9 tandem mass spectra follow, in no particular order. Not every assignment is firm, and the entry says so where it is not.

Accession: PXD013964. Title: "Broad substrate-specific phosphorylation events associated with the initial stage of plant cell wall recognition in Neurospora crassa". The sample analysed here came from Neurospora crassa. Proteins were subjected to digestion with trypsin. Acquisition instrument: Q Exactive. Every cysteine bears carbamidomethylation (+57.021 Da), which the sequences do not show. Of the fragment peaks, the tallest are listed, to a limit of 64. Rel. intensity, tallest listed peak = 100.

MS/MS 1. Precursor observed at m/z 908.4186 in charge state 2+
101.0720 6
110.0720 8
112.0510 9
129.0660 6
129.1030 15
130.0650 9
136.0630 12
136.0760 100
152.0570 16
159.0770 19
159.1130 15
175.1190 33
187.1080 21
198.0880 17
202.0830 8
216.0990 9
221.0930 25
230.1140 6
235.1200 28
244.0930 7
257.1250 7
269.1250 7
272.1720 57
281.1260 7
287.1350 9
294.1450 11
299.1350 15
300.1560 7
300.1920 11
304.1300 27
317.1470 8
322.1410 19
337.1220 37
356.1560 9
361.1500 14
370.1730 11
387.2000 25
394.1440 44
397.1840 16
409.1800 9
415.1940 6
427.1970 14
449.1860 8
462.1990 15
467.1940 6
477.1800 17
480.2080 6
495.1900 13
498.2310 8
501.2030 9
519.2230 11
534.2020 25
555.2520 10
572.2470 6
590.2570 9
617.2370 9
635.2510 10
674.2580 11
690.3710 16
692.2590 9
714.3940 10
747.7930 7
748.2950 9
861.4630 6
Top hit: SVLADS(+79.97)SSQFGAAKPDR (0.50); or SVLADSSS(+79.97)QFGAAKPDR (0.20); or SVLADSS(+79.97)SQFGAAKPDR (0.20)
Organism: Neurospora crassa
Assignments (top candidate): 101.0720 Imm-Q, 159.1130 a2, 175.1190 y1, 187.1080 b2, 300.1920 b3, 370.1730 y3-17, 387.2000 y3, 635.2510 b6-18, 714.3940 y7, 861.4630 y8

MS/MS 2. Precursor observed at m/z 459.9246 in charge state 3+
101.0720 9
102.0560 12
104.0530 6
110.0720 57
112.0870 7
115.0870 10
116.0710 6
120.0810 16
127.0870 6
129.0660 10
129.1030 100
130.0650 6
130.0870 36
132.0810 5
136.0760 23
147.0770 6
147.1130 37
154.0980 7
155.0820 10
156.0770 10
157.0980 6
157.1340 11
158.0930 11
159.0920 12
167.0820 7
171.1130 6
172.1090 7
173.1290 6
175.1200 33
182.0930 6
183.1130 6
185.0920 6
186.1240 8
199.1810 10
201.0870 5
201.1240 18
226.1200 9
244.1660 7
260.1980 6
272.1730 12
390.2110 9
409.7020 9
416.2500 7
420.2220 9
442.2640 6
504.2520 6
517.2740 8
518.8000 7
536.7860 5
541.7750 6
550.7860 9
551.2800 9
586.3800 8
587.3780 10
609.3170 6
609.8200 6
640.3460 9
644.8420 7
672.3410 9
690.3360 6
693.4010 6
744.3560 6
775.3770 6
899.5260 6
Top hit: QAAAHAERVPSIK (0.90)
Modified residues: none | Organism: Neurospora crassa
Assignments: 101.0720 a1, 102.0560 Imm-E, 110.0720 Imm-H, 112.0870 Imm-R-17, 129.1030 y1-18, 130.0870 y1-17, 147.1130 y1, 172.1090 a2, 182.0930 b2-18, 260.1980 y2, 409.7020 b8-17^2, 518.8000 y9^2, 550.7860 b11-18^2, 551.2800 b11-17^2, 899.5260 y8

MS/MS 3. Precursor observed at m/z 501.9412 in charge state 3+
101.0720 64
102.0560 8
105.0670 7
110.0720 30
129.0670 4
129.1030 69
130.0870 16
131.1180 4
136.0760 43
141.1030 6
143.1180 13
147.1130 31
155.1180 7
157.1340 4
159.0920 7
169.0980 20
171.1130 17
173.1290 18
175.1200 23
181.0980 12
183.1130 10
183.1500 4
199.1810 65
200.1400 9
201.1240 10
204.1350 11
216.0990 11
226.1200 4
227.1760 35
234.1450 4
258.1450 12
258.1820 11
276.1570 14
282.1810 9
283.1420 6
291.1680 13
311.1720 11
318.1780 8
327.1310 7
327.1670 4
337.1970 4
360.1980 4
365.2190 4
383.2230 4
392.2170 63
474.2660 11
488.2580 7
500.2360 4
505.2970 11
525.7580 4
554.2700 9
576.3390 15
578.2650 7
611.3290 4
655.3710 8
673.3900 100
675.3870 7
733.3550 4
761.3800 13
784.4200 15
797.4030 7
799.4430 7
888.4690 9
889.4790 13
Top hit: LIVAGGGGPGNHGVGNK (0.90)
Modified residues: none | Organism: Neurospora crassa
Assignments: 110.0720 Imm-H, 129.1030 y1-18, 130.0870 y1-17, 147.1130 y1, 199.1810 a2, 227.1760 b2, 318.1780 y3, 474.2660 y5, 525.7580 y12^2, 554.2700 y13^2, 611.3290 y6

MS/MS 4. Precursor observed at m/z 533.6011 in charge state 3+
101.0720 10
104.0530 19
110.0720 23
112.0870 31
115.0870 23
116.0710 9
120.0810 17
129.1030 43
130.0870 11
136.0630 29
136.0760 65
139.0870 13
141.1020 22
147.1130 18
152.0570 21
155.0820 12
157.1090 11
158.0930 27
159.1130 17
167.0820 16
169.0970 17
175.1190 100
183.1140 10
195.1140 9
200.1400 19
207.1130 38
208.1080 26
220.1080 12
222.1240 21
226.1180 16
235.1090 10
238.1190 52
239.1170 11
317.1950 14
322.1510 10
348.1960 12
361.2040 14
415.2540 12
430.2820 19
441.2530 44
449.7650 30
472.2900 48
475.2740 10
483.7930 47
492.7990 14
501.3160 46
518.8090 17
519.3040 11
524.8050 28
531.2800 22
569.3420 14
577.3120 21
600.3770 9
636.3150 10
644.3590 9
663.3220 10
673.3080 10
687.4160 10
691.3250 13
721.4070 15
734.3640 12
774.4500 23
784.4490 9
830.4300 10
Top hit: SKSQQS(+79.97)VSSVAIAAR (0.45); or S(+79.97)KSQQSVSSVAIAAR (0.30); or SKS(+79.97)QQSVSSVAIAAR (0.25)
Organism: Neurospora crassa
Assignments (top candidate): 101.0720 Imm-Q, 112.0870 Imm-R-17, 157.1090 y1-18, 158.0930 y1-17, 175.1190 y1, 207.1130 b4-18^2, 317.1950 y3, 430.2820 y4, 501.3160 y5, 600.3770 y6, 687.4160 y7, 774.4500 y8

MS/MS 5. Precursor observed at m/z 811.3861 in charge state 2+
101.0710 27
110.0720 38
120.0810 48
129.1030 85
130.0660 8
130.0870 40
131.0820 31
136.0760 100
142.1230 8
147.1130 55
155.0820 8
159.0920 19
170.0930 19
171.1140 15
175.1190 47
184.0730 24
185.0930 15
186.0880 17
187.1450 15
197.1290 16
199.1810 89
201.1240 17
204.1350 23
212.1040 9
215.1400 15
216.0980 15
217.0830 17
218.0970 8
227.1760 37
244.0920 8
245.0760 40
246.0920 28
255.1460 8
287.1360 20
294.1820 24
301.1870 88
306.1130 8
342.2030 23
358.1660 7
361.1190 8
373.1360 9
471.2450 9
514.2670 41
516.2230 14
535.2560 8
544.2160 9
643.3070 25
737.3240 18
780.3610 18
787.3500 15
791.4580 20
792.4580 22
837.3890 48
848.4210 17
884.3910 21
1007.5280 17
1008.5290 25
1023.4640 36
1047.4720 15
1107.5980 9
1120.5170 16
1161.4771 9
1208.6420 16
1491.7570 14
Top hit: LLDEQWGHEGYFK (0.99)
Modified residues: none | Organism: Neurospora crassa
Assignments: 101.0710 Imm-Q, 110.0720 Imm-H, 120.0810 Imm-F, 129.1030 y1-18, 130.0870 y1-17, 136.0760 Imm-Y, 147.1130 y1, 159.0920 Imm-W, 199.1810 a2, 217.0830 internal-DE-28, 227.1760 b2, 245.0760 internal-DE, 294.1820 y2, 342.2030 b3, 373.1360 internal-DEQ, 471.2450 b4, 514.2670 y4, 643.3070 y5, 780.3610 y6, 837.3890 y7, 1023.4640 y8

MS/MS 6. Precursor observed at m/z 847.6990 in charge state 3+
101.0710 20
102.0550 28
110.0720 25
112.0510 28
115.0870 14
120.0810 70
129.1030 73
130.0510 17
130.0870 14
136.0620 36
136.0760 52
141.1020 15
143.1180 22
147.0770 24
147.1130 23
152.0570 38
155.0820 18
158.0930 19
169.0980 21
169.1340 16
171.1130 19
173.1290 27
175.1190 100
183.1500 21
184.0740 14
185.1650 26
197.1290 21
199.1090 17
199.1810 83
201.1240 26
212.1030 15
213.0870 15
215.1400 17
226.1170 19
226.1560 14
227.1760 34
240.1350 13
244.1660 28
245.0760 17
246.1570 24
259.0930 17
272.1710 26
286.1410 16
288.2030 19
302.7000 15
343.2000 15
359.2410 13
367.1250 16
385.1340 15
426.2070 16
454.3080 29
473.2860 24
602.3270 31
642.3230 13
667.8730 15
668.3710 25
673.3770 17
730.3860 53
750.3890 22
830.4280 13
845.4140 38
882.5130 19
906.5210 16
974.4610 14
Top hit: ILEDGTEELGDLS(+79.97)DEDGAENLAR (0.85); or ILEDGT(+79.97)EELGDLSDEDGAENLAR (0.05)
Modified residues: phosphorylation on S13 | Organism: Neurospora crassa
Assignments (top candidate): 102.0550 Imm-E, 158.0930 y1-17, 175.1190 y1, 199.1810 a2, 227.1760 b2, 246.1570 y2, 286.1410 internal-LGD, 359.2410 y3, 473.2860 y4, 602.3270 y5, 730.3860 y7, 845.4140 y8, 974.4610 y9

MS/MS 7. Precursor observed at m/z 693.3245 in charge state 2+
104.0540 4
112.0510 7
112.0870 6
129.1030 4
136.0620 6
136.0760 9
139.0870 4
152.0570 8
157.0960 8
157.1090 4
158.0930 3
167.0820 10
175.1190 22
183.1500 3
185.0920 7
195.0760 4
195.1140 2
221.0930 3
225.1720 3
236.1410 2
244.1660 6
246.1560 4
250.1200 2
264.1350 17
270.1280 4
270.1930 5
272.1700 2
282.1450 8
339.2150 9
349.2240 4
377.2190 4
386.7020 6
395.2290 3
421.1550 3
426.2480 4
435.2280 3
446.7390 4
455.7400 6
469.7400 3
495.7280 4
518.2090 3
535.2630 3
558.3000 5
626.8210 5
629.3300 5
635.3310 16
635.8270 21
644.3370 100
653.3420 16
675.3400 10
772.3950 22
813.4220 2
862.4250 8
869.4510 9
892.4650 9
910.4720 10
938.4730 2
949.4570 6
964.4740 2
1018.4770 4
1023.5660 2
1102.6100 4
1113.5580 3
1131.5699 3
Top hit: RLS(+79.97)SPSLSSSER (0.85)
Modified residues: phosphorylation on S3 | Organism: Neurospora crassa
Assignments: 112.0870 Imm-R-17, 157.1090 y1-18, 158.0930 y1-17, 175.1190 y1, 270.1930 b2, 339.2150 b3-98, 426.2480 b4-98, 644.3370 prec-98^2, 862.4250 y8, 949.4570 y9, 1018.4770 y10-98, 1113.5580 b11-98, 1131.5699 y11-98

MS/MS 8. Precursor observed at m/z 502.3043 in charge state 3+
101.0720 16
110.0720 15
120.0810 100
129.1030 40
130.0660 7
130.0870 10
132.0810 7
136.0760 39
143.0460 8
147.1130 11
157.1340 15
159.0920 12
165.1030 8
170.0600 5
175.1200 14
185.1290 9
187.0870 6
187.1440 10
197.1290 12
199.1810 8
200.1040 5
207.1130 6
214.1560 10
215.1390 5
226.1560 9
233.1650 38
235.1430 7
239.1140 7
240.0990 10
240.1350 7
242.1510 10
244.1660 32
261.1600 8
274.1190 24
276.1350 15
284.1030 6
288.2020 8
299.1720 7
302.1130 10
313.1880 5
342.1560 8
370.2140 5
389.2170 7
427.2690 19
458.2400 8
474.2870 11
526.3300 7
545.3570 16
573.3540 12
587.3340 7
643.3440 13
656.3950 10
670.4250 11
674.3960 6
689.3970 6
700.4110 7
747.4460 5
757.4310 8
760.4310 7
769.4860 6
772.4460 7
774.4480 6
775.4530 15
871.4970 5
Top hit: LFQLAYVAQKVPK (0.90)
Modified residues: none | Organism: Neurospora crassa
Assignments: 101.0720 Imm-Q, 120.0810 Imm-F, 129.1030 y1-18, 130.0870 y1-17, 136.0760 Imm-Y, 147.1130 y1, 226.1560 y2-18, 233.1650 a2, 244.1660 y2, 261.1600 b2, 299.1720 internal-VAQ, 313.1880 internal-QLA, 389.2170 b3, 427.2690 internal-VAQK, 670.4250 y6, 769.4860 y7

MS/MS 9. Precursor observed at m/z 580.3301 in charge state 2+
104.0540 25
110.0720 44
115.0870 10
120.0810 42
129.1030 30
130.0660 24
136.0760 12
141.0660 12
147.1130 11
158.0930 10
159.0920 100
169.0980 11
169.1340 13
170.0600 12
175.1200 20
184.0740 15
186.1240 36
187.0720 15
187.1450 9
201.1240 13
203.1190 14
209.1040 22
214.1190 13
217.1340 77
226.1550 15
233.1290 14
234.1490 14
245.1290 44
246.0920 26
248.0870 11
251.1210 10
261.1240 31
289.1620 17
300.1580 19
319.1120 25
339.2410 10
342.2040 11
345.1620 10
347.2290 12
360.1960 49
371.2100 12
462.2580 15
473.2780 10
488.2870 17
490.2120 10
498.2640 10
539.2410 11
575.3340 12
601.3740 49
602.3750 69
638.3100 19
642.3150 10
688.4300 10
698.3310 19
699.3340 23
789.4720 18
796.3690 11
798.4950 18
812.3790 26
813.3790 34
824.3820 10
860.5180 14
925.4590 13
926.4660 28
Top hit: ADLATLLDLSK (0.90)
Modified residues: none | Organism: Neurospora crassa
Assignments: 129.1030 y1-18, 147.1130 y1, 187.0720 b2, 234.1490 y2, 300.1580 b3, 347.2290 y3, 462.2580 y4, 575.3340 y5, 688.4300 y6, 789.4720 y7, 860.5180 y8